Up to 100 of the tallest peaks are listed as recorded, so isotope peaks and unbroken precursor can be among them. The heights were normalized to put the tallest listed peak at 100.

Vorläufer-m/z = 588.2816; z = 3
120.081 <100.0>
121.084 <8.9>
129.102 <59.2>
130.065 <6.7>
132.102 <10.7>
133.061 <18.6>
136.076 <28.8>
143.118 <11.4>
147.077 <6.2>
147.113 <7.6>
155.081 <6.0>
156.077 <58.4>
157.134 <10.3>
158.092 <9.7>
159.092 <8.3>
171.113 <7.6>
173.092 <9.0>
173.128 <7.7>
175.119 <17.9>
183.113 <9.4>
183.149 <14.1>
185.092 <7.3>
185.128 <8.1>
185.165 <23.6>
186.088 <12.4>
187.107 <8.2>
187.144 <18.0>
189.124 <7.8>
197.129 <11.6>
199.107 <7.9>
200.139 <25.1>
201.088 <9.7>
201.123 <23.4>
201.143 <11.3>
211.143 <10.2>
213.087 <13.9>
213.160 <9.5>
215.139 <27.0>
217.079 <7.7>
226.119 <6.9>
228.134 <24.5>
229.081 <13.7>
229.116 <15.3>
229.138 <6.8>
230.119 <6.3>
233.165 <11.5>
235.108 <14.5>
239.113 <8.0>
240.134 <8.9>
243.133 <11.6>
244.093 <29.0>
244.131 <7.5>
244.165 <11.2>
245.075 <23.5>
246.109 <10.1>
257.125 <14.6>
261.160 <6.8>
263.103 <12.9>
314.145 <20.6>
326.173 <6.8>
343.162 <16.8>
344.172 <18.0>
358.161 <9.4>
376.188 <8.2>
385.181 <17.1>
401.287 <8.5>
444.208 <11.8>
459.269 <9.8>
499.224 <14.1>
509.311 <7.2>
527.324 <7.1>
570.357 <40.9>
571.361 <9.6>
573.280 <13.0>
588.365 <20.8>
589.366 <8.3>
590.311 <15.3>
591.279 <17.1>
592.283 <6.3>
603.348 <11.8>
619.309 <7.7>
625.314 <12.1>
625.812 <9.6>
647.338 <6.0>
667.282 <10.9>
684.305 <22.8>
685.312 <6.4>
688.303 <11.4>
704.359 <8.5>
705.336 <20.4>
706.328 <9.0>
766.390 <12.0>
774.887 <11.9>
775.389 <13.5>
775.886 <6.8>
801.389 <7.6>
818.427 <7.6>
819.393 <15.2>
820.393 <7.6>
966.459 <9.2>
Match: AEKDFIDFINANAGTH
Probability correct: 0.90
Chemical formula: C78H115N21O26
Monoisotopic mass: 1761.8322 Da
Precursor error: -5.2 ppm
Explained intensity: 29%
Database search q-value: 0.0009
Neutral mass: 1761.823 Da
Cleavage: one end was not made by the enzyme
Order not fixed by the main ion series: A1-E2, K3-D4, N10-A11
Assignments: 156.077 y1+ +H, 257.125 y2+ +T, 314.145 y3+ +G, 385.181 y4+ +A, 499.224 y5+ +N, 684.305 y7+ +NA, 201.088 b2+ +AE, 444.208 b4+ +KD, 591.279 b5+ +F, 704.359 b6+ +I, 819.393 b7+ +D, 966.459 b8+ +F, 239.113 y2-H2O+, 667.282 y7-NH3+, 344.172 b6-NH3++, 801.389 b7-H2O+, 173.092 a2+, 376.188 internal DFI, 120.081 F immonium, 121.084 F immonium isotope, 592.283 b5+ isotope, 685.312 y7+ isotope, 820.393 b7+ isotope

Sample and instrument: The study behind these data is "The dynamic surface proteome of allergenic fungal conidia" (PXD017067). Sample conditions: organism: Alternaria alternata; material: resting conidia. The peptides come from proteins digested with trypsin. The mass spectrometer was Q Exactive.